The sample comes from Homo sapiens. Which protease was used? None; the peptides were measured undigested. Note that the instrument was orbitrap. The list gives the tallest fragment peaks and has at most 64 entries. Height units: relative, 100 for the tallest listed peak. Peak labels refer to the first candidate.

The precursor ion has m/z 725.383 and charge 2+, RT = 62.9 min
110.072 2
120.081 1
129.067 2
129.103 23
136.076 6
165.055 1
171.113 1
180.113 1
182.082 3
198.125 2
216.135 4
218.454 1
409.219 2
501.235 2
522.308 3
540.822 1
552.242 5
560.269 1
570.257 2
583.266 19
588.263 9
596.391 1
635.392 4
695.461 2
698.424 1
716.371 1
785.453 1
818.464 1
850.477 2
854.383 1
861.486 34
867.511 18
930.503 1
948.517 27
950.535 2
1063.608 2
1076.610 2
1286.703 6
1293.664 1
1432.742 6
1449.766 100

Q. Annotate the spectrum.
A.
prec: 1449.766
y5: 583.266
b8: 867.511
Y immonium: 136.076
y1: 182.082
b10-NH3: 1063.608
b6: 695.461
b8-NH3: 850.477
b5: 596.391
y12: 1293.664
b10++: 540.822
y8: 854.383
prec-H2O++: 716.371

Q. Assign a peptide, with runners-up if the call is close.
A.
  RVQLVVGDGRMGY - highly likely, 90%

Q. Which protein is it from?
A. Protein-L-isoaspartate(D-aspartate) O-methyltransferase (PCMT1, P22061), residues 135 to 147.

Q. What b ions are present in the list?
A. b5, b6, b8 and b10.